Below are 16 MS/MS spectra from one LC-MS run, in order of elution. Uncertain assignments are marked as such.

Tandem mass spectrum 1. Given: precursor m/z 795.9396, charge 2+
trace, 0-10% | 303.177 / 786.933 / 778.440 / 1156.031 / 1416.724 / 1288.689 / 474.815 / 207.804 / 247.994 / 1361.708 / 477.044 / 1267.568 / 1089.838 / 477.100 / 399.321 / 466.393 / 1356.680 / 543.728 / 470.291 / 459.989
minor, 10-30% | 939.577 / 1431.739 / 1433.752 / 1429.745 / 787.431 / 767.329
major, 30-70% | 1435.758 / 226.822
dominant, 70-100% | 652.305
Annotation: y3 +GAR at 303.177; y6 +GYE at 652.305; y7 +N(deam) at 767.329; b3 +(tmtpro)-SK(tmtpro)N(deam) at 939.577; b6 +GYE at 1288.689; prec-18^2 at 786.933; prec-17^2 at 787.431
Candidates, best first:
#1 (tmtpro)-SK(tmtpro)N(deam)GYEGAR: tentative

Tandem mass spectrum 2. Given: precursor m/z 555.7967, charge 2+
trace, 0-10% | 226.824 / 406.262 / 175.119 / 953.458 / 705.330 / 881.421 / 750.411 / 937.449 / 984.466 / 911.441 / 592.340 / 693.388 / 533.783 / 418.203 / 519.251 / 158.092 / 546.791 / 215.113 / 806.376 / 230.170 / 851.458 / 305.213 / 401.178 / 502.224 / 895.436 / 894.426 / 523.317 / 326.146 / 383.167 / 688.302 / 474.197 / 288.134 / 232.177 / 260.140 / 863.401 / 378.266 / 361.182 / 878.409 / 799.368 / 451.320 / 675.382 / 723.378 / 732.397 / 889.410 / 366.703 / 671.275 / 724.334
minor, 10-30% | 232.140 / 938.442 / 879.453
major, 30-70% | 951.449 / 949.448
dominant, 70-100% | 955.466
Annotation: y1 +R at 175.119; y2 +G at 232.140; y3 +Q(deam) at 361.182; y4 +G at 418.203; y5 +T at 519.251; y6 +W at 705.330; b1 +(tmtpro)-T at 406.262; b2 +W at 592.340; b3 +T at 693.388; b4 +G at 750.411; b5 +Q(deam) at 879.453; y1-17 at 158.092; y2-17 at 215.113; y4-17 at 401.178; y5-17 at 502.224; y6-17 at 688.302; b3-18 at 675.382; b4-18 at 732.397; a1 at 378.266; a5 at 851.458; prec-18^2 at 546.791; internal WTGQ(deam) at 474.197; whole tag at 305.213
Candidates, best first:
#1 (tmtpro)-TWTGQ(deam)GR: firm
PTMs: a TMTpro tag on the N-terminus and deamidation on Q5
Elemental formula: C42[13C]7H76N12[15N]2O15
Share of listed intensity explained: 30%

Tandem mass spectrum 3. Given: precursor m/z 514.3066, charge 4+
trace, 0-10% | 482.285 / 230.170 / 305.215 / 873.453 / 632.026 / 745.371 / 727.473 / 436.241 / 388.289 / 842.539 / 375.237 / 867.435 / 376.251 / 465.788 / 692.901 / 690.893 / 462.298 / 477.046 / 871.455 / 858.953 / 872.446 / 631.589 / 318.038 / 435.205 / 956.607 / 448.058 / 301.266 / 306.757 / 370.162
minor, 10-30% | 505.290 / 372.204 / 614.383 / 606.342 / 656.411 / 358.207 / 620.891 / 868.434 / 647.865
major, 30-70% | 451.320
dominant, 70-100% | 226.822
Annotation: y1 +K(tmtpro) at 451.320; y5^2 at 620.891; y6^2 +A at 656.411; b1 +(tmtpro)-A at 376.251; b2 +Q(deam) at 505.290; b3 +T at 606.342; b4^2 +H at 372.204; whole tag at 305.215
Candidates, best first:
#1 (tmtpro)-AQ(deam)THAEDLK(tmtpro)K(tmtpro): firm
PTMs: a TMTpro tag on the N-terminus, deamidation on Q2, a TMTpro tag on K9 and a TMTpro tag on K10
Elemental formula: C72[13C]21H155N17[15N]6O27
Share of listed intensity explained: 30%

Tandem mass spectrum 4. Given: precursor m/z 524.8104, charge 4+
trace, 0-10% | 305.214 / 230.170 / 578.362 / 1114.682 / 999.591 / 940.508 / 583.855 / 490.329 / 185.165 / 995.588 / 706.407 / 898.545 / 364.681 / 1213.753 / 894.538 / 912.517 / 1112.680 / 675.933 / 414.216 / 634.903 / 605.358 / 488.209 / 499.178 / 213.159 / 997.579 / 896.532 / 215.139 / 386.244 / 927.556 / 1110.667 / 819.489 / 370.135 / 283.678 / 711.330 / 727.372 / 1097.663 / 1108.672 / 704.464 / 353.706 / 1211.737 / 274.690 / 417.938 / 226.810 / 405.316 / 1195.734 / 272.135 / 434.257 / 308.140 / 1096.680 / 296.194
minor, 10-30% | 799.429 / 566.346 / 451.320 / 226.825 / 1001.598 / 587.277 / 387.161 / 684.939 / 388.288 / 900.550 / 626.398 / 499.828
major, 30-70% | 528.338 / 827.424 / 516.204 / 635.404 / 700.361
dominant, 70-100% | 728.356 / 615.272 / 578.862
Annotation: y1 +K(tmtpro) at 451.320; y2 +D at 566.346; y2^2 at 283.678; y3^2 +K(tmtpro) at 499.828; y4^2 +G at 528.338; y5^2 +T at 578.862; y5^3 at 386.244; y6^2 +L at 635.404; y7^2 +V at 684.939; b2 +RD at 272.135; b3 +D at 387.161; b4 +E at 516.204; b5 +V at 615.272; b5^2 at 308.140; b6 +I at 728.356; b6^2 at 364.681; b7 +V at 827.424; b7^2 at 414.216; b8 +L at 940.508; y6-18^2 at 626.398; y7-18^2 at 675.933; b3-17 at 370.135; b4-17 at 499.178; b6-17 at 711.330; a4 at 488.209; a5 at 587.277; a6 at 700.361; a7 at 799.429; a8 at 912.517; internal VI-28 at 185.165; internal VI at 213.159; internal LT at 215.139; internal GK(tmtpro) at 490.329; internal GK(tmtpro)D at 605.358; internal LTGK(tmtpro) at 704.464; internal TGK(tmtpro)D at 706.407; whole tag at 305.214
Candidates, best first:
#1 RDDEVIVLTGK(tmtpro)DK(tmtpro): firm
PTMs: a TMTpro tag on K11 and a TMTpro tag on K13
Elemental formula: C79[13C]14H160N20[15N]4O29
Share of listed intensity explained: 81%

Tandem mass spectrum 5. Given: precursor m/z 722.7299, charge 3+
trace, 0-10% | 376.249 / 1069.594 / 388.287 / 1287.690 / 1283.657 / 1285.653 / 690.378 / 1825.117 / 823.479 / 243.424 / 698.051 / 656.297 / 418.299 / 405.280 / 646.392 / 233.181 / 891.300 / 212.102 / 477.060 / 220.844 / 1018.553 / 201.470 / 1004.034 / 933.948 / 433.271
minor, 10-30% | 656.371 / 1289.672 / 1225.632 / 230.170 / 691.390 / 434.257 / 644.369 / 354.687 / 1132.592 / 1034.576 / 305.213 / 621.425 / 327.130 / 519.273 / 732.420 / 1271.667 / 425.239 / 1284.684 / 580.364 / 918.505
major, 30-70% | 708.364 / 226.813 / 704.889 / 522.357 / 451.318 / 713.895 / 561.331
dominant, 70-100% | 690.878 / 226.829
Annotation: y1 +K(tmtpro) at 451.318; y2 +A at 522.357; y3 +V at 621.425; y5 +DS at 823.479; y7 +PN at 1034.576; b1 +(tmtpro)-A at 376.249; b4 +AGG at 561.331; b5 +M(ox) at 708.364; b7 +PL at 918.505; b9 +VD at 1132.592; b5-64 at 644.369; internal DPN at 327.130; internal PLVD at 425.239; whole tag at 305.213
Candidates, best first:
#1 (tmtpro)-AAGGM(ox)PLVDPNDSVAK(tmtpro): firm
PTMs: a TMTpro tag on the N-terminus, oxidation on M5 and a TMTpro tag on K16
Elemental formula: C81[13C]14H158N20[15N]4O30S
Share of listed intensity explained: 31%

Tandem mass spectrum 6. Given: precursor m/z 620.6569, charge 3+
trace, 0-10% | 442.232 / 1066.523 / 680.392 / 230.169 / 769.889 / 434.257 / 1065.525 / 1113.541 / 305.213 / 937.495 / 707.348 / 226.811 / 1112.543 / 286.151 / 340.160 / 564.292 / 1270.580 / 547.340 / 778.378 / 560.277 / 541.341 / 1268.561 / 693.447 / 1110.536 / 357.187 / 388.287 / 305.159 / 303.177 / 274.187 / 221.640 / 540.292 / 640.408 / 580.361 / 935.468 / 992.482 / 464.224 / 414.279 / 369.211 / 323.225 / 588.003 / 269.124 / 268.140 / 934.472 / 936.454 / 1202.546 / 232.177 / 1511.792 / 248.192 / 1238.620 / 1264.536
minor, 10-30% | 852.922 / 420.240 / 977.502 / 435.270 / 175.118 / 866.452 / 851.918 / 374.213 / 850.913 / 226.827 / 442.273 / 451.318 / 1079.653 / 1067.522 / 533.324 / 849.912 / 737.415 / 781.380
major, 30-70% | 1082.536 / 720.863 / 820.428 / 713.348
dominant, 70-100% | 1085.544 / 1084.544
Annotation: y1 +R at 175.118; y3 +LF at 435.270; y7 at 781.380; y9 +PV at 977.502; y13^2 at 720.863; b1 +(tmtpro)-N(deam) at 420.240; b3 +GS at 564.292; b5^2 +YR at 442.232; b7^2 +PV at 540.292; b11^2 at 713.348; b12^2 +L at 769.889; y2-17 at 305.159; internal GSYR at 464.224; whole tag at 305.213
Candidates, best first:
#1 (tmtpro)-N(deam)GSYRPVGSSDLFR: firm
PTMs: a TMTpro tag on the N-terminus and deamidation on N1
Elemental formula: C75[13C]7H127N21[15N]2O26
Share of listed intensity explained: 26%

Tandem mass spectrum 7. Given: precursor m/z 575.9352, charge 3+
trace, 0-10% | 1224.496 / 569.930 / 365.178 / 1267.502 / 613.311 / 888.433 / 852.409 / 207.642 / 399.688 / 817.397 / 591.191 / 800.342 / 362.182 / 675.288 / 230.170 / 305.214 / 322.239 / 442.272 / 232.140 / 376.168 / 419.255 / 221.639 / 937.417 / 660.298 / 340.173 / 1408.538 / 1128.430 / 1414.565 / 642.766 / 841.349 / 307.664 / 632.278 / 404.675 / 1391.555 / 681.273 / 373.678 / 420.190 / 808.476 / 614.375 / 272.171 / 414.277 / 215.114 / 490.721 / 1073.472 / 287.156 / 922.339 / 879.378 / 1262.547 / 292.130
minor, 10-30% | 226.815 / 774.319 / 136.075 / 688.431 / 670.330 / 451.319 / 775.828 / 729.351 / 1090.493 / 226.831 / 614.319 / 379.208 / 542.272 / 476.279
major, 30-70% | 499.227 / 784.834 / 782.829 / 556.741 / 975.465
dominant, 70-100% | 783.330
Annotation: y2 +GR at 232.140; y3 +F at 379.208; y4 +Y at 542.272; y5 +A at 613.311; y6 +G at 670.330; y7 +F at 817.397; y8 +A at 888.433; y9 +S at 975.465; y10^2 +D(na) at 556.741; y12^2 +GD at 642.766; b1 +(tmtpro)-H at 442.272; b1^2 at 221.639; b3 +GD at 614.319; b3^2 at 307.664; b4^2 +D(na) at 376.168; y2-17 at 215.114; y3-17 at 362.182; y12-17 at 1267.502; a1 at 414.277; prec-18^3 at 569.930; internal GAY at 292.130; Y immonium at 136.075; whole tag at 305.214
Candidates, best first:
#1 (tmtpro)-HGDDSAFGAYFGR with a sodium ion in place of a proton (+21.982 Da); the site is not settled: good

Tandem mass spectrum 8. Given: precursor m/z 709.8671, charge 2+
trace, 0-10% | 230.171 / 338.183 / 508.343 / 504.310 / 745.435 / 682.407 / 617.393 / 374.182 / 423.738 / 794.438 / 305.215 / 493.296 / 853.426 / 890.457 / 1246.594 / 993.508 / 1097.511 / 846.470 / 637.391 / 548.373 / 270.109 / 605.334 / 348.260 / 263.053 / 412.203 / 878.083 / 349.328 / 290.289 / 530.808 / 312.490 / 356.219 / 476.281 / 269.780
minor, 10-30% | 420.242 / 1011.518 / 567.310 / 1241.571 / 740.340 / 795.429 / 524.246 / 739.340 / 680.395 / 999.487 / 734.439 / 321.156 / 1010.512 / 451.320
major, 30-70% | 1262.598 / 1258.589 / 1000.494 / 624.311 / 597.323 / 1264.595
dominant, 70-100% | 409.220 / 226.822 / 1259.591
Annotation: y2 +YR at 338.183; y3 +A at 409.220; y4 +N(deam) at 524.246; y6 +NT at 739.340; y8 +FL at 999.487; b1 +(tmtpro)-D at 420.242; b2 +F at 567.310; b3 +L at 680.395; b4 +N at 794.438; b6 +TN(deam) at 1010.512; y2-17 at 321.156; whole tag at 305.215
Candidates, best first:
#1 (tmtpro)-DFLNTN(deam)AYR: tentative
#2 (tmtpro)-DFLN(deam)TNAYR: tentative
Localization is not certain.

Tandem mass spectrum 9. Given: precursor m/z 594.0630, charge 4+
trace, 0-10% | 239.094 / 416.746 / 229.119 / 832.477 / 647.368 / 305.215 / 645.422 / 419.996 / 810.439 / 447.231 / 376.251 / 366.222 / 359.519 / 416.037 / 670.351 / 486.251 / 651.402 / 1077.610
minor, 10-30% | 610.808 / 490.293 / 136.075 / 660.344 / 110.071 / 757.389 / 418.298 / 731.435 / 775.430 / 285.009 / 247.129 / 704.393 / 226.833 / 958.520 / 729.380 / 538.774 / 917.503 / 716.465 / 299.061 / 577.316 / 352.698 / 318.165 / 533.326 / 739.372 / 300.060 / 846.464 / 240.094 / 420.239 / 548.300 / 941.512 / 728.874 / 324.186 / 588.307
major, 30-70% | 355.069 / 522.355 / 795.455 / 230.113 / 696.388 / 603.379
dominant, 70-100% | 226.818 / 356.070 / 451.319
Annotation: y1 +K(tmtpro) at 451.319; y2 +A at 522.355; y3 +E at 651.402; y8^2 at 610.808; y9^2 +V at 660.344; y10^2 +H at 728.874; y10^3 at 486.251; b1 +(tmtpro)-I at 418.298; b3 +ND at 647.368; b4 +G at 704.393; b5 +A at 775.430; b6 +A at 846.464; b7 +A at 917.503; b9^2 +HV at 577.316; H immonium at 110.071; whole tag at 305.215; y10^2 M+1 at 729.380
Candidates, best first:
#1 (tmtpro)-INDGAAAHVLMSESEAK(tmtpro) and a sodium ion in place of a proton (+21.982 Da), position not fixed by the fragments: good

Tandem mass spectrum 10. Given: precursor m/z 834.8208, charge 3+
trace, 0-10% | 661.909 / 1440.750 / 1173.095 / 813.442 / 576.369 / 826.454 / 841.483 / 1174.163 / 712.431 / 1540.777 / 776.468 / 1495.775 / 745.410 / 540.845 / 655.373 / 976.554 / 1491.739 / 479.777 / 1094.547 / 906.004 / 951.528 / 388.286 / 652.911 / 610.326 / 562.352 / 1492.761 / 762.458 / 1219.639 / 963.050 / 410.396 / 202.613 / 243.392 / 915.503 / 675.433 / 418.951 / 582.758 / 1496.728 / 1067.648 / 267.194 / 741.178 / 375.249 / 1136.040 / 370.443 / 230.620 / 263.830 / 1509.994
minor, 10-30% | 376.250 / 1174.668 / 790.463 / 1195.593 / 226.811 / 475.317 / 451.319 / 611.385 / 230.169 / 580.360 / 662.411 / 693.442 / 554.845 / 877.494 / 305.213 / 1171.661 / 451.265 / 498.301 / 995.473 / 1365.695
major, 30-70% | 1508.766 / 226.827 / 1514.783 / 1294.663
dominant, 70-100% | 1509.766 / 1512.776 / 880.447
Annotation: y1 +K(tmtpro) at 451.319; y2 +Q(deam) at 580.360; y3 +L at 693.442; y5 +EE at 951.528; b3^2 +(tmtpro)-K(tmtpro)EE at 498.301; b4^2 +L at 554.845; b5^2 +L at 611.385; b6^2 +T at 661.909; b7^2 +T at 712.431; b8^2 +Q at 776.468; y2-18 at 562.352; y3-18 at 675.433; b6-18^2 at 652.911; whole tag at 305.213; b6^2 M+1 at 662.411
Candidates, best first:
#1 (tmtpro)-K(tmtpro)EELLTTQEELQ(deam)K(tmtpro): good
PTMs: a TMTpro tag on the N-terminus, a TMTpro tag on K1, deamidation on Q12 and a TMTpro tag on K13
Elemental formula: C92[13C]21H191N19[15N]6O36
Share of listed intensity explained: 15%

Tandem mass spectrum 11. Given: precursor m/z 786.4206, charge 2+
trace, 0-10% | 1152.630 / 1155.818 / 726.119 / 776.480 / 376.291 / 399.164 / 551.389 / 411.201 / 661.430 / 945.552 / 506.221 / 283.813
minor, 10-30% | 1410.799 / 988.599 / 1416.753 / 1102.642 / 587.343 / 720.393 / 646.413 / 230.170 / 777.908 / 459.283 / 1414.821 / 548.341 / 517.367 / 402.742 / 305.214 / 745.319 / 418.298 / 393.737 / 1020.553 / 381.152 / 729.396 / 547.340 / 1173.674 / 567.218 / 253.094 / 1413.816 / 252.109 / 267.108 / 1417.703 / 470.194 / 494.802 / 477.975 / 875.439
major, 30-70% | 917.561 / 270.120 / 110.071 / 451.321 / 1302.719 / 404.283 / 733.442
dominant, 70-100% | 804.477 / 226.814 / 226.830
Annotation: y2 +HN at 270.120; y3 +E at 399.164; y4 +A at 470.194; b1 +(tmtpro)-V at 404.283; b2 +L at 517.367; b3 +E at 646.413; b4 +S at 733.442; b5 +A at 804.477; b6 +I at 917.561; b7 +A at 988.599; b8 +N at 1102.642; b9 +A at 1173.674; b10 +E at 1302.719; b11^2 +H at 720.393; y2-18 at 252.109; y2-17 at 253.094; y3-18 at 381.152; y5-17 at 567.218; y8-18^2 at 411.201; a1 at 376.291; a5 at 776.480; prec-17^2 at 777.908; internal EH at 267.108; H immonium at 110.071; whole tag at 305.214
Candidates, best first:
#1 (tmtpro)-VLESAIANAEHN: firm
PTMs: a TMTpro tag on the N-terminus
Elemental formula: C61[13C]7H111N17[15N]2O23
Share of listed intensity explained: 52%

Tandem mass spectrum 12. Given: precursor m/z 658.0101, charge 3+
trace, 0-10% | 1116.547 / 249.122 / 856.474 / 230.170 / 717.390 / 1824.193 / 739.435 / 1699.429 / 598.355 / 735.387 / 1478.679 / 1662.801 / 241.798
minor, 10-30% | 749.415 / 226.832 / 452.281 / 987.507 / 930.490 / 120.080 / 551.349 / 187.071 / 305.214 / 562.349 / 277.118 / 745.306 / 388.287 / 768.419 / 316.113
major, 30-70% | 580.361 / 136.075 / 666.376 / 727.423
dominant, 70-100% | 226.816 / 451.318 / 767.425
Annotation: y1 +K(tmtpro) at 451.318; y2 +E at 580.361; y3 +F at 727.423; y4 +E at 856.474; b1 +(tmtpro)-F at 452.281; b2 +V at 551.349; b3 +D at 666.376; b4 +T at 767.425; b5 +Y at 930.490; b6 +G at 987.507; b7 +E at 1116.547; y2-18 at 562.349; b4-18 at 749.415; internal GE at 187.071; internal EF-28 at 249.122; internal EF at 277.118; internal GEE at 316.113; F immonium at 120.080; Y immonium at 136.075; whole tag at 305.214
Candidates, best first:
#1 (tmtpro)-FVDTYGEEFEK(tmtpro): firm
PTMs: a TMTpro tag on the N-terminus and a TMTpro tag on K11
Elemental formula: C79[13C]14H136N14[15N]4O28
Share of listed intensity explained: 71%

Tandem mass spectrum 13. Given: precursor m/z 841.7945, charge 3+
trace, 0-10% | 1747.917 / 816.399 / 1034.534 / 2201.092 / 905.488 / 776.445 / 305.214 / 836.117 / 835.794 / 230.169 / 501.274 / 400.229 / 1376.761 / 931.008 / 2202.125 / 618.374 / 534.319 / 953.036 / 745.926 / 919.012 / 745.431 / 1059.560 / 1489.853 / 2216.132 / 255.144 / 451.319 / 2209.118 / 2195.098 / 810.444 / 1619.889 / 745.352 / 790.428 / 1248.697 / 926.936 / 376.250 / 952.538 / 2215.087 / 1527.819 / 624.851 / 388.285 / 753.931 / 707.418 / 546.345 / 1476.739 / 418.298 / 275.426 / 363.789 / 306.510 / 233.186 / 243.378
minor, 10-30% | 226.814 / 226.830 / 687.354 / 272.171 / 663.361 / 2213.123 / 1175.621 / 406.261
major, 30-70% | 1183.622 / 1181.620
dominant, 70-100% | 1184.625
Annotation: y2 +PR at 272.171; y3 +Q at 400.229; y4 +T at 501.274; y5 +W at 687.354; y6 +E at 816.399; y7 +K(tmtpro) at 1248.697; y7^2 at 624.851; y8 +Q at 1376.761; y9 +L at 1489.853; y9^2 at 745.431; y11 +EE at 1747.917; y12^2 +I at 931.008; y14^2 +QQ(deam) at 1059.560; b1 +(tmtpro)-T at 406.261; b2 +Q at 534.319; b3 +Q(deam) at 663.361; b4 +I at 776.445; b5 +E at 905.488; b6 +E at 1034.534; b10^2 at 919.012; y2-17 at 255.144; prec-18^3 at 835.794; prec-17^3 at 836.117; whole tag at 305.214; y9^2 M+1 at 745.926
Candidates, best first:
#1 (tmtpro)-TQQ(deam)IEELQK(tmtpro)EWTQPR: good
PTMs: a TMTpro tag on the N-terminus, deamidation on Q3 and a TMTpro tag on K9
Elemental formula: C99[13C]14H181N25[15N]4O35
Share of listed intensity explained: 35%

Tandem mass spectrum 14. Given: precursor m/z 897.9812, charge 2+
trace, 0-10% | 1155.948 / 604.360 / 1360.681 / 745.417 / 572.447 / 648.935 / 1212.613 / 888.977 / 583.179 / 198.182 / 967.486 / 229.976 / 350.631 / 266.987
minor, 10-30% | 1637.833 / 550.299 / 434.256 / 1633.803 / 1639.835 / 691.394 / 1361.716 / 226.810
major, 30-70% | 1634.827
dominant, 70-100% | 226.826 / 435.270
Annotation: y3 +LFR at 435.270; y4 +N(deam) at 550.299; y12 at 1361.716; b1 +(tmtpro)-E at 434.256; b3 +LG at 604.360; b4 +S at 691.394; b10 at 1360.681; prec-18^2 at 888.977
Candidates, best first:
#1 (tmtpro)-ELGSPTLNEN(deam)LFR: good
PTMs: a TMTpro tag on the N-terminus and deamidation on N10
Elemental formula: C73[13C]7H128N18[15N]2O26
Share of listed intensity explained: 39%

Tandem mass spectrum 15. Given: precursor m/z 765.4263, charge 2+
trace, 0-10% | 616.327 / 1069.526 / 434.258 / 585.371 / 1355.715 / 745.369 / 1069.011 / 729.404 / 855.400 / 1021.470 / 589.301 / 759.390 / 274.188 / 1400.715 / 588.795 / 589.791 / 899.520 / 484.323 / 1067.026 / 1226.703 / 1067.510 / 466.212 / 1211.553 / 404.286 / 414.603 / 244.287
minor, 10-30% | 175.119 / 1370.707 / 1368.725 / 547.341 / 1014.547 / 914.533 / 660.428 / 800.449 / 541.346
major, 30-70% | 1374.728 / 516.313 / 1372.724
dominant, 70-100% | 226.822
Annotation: y1 +R at 175.119; y4 +LVE at 516.313; y8 at 914.533; b1 +(tmtpro)-V at 404.286; b3 +D(-h2o)D at 616.327; b4 +L at 729.404; b5 +A at 800.449; b6 +V at 899.520; b7 +D at 1014.547; b9 +LV at 1226.703; b10 +E at 1355.715
Candidates, best first:
#1 (tmtpro)-VD(-h2o)DLAVDLVER: tentative
#2 (tmtpro)-VDD(-h2o)LAVDLVER: tentative
Localization is not certain.

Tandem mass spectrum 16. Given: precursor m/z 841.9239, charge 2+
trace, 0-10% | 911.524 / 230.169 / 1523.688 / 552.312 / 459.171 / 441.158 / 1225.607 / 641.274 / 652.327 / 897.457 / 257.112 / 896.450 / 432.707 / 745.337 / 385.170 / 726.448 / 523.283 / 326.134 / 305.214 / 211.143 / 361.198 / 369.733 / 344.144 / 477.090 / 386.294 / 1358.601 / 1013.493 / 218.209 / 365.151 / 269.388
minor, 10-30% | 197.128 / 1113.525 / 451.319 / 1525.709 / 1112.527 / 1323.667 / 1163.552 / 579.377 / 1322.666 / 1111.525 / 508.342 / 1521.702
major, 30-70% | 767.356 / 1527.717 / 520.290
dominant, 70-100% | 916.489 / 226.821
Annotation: y4 at 520.290; y8 at 916.489; b2 +(tmtpro)-SM at 523.283; b3 +Q(deam) at 652.327; b4 +D at 767.356; b8 at 1163.552; whole tag at 305.214
Candidates, best first:
#1 (tmtpro)-SMQ(deam)DPIADMLTR: tentative

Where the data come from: Enzyme used for proteolysis: trypsin. The mass spectrometer was Orbitrap Fusion Lumos.